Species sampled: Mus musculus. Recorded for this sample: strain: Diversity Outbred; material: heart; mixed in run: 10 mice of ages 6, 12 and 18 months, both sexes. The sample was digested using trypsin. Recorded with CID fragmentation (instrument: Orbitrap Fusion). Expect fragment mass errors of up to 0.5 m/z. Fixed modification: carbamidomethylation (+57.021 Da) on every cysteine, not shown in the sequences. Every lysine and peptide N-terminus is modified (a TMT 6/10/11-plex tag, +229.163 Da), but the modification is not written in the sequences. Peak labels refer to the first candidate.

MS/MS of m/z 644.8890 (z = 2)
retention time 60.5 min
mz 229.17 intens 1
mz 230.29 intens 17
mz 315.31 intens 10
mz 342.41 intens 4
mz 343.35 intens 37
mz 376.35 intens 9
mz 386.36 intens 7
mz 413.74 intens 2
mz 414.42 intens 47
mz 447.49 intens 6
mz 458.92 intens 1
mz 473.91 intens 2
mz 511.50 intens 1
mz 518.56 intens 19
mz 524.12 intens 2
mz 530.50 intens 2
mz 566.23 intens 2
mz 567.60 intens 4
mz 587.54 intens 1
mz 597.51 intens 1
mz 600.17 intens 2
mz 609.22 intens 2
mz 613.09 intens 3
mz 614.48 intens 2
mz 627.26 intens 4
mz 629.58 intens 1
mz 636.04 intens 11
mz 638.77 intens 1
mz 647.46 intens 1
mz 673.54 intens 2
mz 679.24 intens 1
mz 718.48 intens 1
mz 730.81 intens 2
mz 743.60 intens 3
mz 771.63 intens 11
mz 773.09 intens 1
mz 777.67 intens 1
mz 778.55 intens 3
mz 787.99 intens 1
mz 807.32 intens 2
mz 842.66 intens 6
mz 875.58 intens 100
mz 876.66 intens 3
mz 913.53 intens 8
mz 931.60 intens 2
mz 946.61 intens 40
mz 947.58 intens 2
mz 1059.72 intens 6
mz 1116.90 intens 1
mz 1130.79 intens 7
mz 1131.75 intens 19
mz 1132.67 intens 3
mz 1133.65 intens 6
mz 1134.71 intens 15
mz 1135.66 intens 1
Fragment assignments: {"376.35": "y1+", "447.49": "y2+", "518.56": "y3+", "778.55": "y5+", "875.58": "y6+", "946.61": "y7+", "473.91": "y7++", "343.35": "b1+", "414.42": "b2+", "771.63": "b5+", "842.66": "b6+", "913.53": "b7+", "315.31": "a1+", "386.36": "a2+", "743.60": "a5+", "636.04": "p-H2O++", "876.66": "y6+ M+1", "947.58": "y7+ M+1"}
Ranking:
  LAPMEAAK, near certain, 99%
Mods: only the fixed ones | Chemical formula: C52[13C]8H103N11[15N]2O15S | Calculated mass: 1287.7626 Da | Precursor mass error: +0.6 ppm | Matched intensity: 72% | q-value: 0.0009 | Termini: one end was not made by the enzyme